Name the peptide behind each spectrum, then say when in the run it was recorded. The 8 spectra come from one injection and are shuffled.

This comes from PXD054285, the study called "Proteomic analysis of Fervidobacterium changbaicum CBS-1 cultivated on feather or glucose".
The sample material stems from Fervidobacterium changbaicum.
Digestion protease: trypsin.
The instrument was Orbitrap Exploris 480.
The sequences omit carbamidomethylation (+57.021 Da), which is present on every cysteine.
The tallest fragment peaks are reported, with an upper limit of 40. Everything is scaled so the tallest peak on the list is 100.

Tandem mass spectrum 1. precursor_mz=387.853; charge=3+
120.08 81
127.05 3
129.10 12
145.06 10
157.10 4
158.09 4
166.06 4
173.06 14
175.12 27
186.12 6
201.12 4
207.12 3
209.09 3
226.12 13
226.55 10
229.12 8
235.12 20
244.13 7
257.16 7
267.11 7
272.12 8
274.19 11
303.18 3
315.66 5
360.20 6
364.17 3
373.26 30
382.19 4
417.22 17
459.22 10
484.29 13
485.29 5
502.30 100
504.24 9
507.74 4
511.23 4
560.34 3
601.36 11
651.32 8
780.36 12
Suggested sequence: FPHEFSGGQR [firm]
Ion assignments:
- 120.08: Imm-F
- 158.09: y1-NH3
- 175.12: y1
- 303.18: y2
- 360.20: y3
- 364.17: b6-H2O^2
- 382.19: b3
- 417.22: y4
- 459.22: y8^2
- 507.74: y9^2
- 511.23: b4
- 651.32: y6
- 780.36: y7
Likely co-fragmented peptide: DGVEVVR/2 at m/z 387.21, with b2 173.06, b3 272.12, y2 274.19, y3 373.26, y4 502.30, y5 601.36
tR = 25.4 min

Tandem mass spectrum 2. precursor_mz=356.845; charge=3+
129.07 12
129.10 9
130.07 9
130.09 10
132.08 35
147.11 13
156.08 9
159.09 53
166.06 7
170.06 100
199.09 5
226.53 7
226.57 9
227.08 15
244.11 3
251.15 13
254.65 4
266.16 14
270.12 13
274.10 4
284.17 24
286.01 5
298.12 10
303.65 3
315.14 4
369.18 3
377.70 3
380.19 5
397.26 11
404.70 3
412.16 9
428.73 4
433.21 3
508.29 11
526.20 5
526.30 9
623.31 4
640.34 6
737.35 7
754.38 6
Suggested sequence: WGANNEIHK [firm]
Ion assignments:
- 129.07: GA internal
- 129.10: y1-H2O
- 130.09: y1-NH3
- 147.11: y1
- 159.09: Imm-W
- 244.11: b2
- 251.15: IH internal
- 254.65: y4-H2O^2
- 266.16: y2-H2O
- 284.17: y2
- 315.14: b3
- 369.18: y6-NH3^2
- 377.70: y6^2
- 380.19: EIH internal
- 397.26: y3
- 404.70: y7-NH3^2
- 412.16: b4-NH3
- 433.21: y8-NH3^2
- 508.29: y4-H2O
- 526.20: b5-NH3
- 526.30: y4
- 623.31: y5-NH3
- 640.34: y5
- 737.35: y6-NH3
- 754.38: y6
tR = 19.4 min

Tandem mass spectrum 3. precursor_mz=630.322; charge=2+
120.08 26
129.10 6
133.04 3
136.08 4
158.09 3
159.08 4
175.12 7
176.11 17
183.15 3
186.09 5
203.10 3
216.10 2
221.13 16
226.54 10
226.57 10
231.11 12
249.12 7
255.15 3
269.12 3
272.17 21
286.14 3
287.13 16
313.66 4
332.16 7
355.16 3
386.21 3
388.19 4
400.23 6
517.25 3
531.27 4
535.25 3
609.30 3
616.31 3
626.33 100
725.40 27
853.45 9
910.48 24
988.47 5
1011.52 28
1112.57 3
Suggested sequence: FTTGQVPEQPR [firm]
Ion assignments:
- 120.08: Imm-F
- 158.09: y1-NH3
- 159.08: TG internal
- 175.12: y1
- 186.09: GQ internal
- 203.10: TT internal
- 221.13: a2
- 231.11: b2-H2O
- 249.12: b2
- 255.15: y2-NH3
- 269.12: TGQ-H2O internal
- 272.17: y2
- 287.13: TGQ internal
- 313.66: y5^2
- 332.16: b3-H2O
- 355.16: PEQ internal
- 400.23: y3
- 517.25: b5-H2O
- 535.25: b5
- 609.30: y5-NH3
- 616.31: b6-H2O
- 626.33: y5
- 725.40: y6
- 853.45: y7
- 910.48: y8
- 988.47: b9
- 1011.52: y9
- 1112.57: y10
tR = 33.1 min

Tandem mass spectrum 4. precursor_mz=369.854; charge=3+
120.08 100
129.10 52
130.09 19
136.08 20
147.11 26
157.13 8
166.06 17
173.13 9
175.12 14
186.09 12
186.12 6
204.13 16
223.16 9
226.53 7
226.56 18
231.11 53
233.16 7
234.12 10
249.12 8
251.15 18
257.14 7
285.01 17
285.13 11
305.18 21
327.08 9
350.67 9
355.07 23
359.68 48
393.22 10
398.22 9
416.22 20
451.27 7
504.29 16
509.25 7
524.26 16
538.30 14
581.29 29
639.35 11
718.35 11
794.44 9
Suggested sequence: EFIHFETGK [firm]
Ion assignments:
- 120.08: Imm-F
- 129.10: y1-H2O
- 130.09: y1-NH3
- 147.11: y1
- 186.12: y2-H2O
- 204.13: y2
- 223.16: IH-CO internal
- 249.12: a2
- 251.15: IH internal
- 257.14: HF-CO internal
- 285.13: HF internal
- 305.18: y3
- 350.67: y6-H2O^2
- 359.68: y6^2
- 398.22: FIH internal
- 416.22: y7^2
- 509.25: b4-H2O
- 581.29: y5
- 718.35: y6
tR = 47.2 min

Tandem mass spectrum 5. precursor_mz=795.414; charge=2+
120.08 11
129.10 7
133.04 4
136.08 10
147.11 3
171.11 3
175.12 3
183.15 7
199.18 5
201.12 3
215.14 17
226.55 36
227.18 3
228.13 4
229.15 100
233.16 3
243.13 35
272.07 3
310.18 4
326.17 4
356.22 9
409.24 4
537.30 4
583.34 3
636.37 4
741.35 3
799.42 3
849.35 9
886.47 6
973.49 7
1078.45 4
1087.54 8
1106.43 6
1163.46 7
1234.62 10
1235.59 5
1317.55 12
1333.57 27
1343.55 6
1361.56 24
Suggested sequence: IELFNSSYVQVYK [firm]
Ion assignments:
- 120.08: Imm-F
- 129.10: y1-H2O
- 136.08: Imm-Y
- 147.11: y1
- 215.14: a2
- 243.13: b2
- 310.18: y2
- 356.22: b3
- 409.24: y3
- 537.30: y4
- 636.37: y5
- 886.47: y7
- 973.49: y8
- 1087.54: y9
- 1234.62: y10
tR = 80.3 min

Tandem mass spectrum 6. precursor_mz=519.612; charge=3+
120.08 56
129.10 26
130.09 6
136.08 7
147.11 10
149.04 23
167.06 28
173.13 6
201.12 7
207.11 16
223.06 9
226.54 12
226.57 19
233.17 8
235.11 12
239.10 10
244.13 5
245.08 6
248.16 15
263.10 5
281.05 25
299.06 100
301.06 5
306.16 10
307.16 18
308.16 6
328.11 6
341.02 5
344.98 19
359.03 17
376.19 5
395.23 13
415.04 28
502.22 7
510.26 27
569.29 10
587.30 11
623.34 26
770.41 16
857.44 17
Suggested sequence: LKDETLSFIDFTK [firm]
Ion assignments:
- 120.08: Imm-F
- 129.10: y1-H2O
- 130.09: y1-NH3
- 147.11: y1
- 248.16: y2
- 376.19: FID internal
- 395.23: y3
- 510.26: y4
- 569.29: b5-H2O
- 587.30: b5
- 623.34: y5
- 770.41: y6
- 857.44: y7
tR = 76.5 min

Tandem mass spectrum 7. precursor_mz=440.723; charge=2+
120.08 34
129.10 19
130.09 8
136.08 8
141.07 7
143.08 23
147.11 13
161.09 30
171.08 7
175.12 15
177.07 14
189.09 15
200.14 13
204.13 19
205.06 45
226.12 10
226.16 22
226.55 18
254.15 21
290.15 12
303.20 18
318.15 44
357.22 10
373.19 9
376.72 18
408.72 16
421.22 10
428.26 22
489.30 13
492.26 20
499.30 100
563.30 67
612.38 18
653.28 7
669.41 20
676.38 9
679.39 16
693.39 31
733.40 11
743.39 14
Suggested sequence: M(ox)GIAAVM(ox)R [firm]
Ion assignments:
- 141.07: b2-CH4SO
- 175.12: y1
- 177.07: a2
- 205.06: b2
- 254.15: b3-CH4SO
- 290.15: a3
- 318.15: b3
- 357.22: y3-CH4SO
- 408.72: prec-CH4SO^2
- 421.22: y3
- 428.26: y4-CH4SO
- 492.26: y4
- 499.30: y5-CH4SO
- 563.30: y5
- 612.38: y6-CH4SO
- 676.38: y6
- 733.40: y7
tR = 36.1 min

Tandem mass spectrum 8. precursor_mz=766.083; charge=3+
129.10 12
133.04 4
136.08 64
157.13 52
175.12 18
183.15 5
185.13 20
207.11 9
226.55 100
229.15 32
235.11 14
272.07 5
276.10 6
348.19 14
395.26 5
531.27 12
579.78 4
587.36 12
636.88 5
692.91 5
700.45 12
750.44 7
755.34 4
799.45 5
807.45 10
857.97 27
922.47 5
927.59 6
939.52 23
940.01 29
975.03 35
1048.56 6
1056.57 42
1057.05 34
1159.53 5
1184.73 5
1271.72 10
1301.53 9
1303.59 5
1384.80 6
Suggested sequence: AIYAYTNDLSKENILNVAKR [firm]
Ion assignments:
- 136.08: Imm-Y
- 157.13: a2
- 175.12: y1
- 185.13: b2
- 207.11: YA-CO internal
- 235.11: YA internal
- 348.19: b3
- 587.36: y5
- 692.91: y12^2
- 700.45: y6
- 750.44: y13^2
- 807.45: y14^2
- 857.97: y15^2
- 927.59: y8
- 939.52: y16^2
- 975.03: y17^2
- 1056.57: y18^2
- 1184.73: y10
- 1271.72: y11
- 1384.80: y12
tR = 65.7 min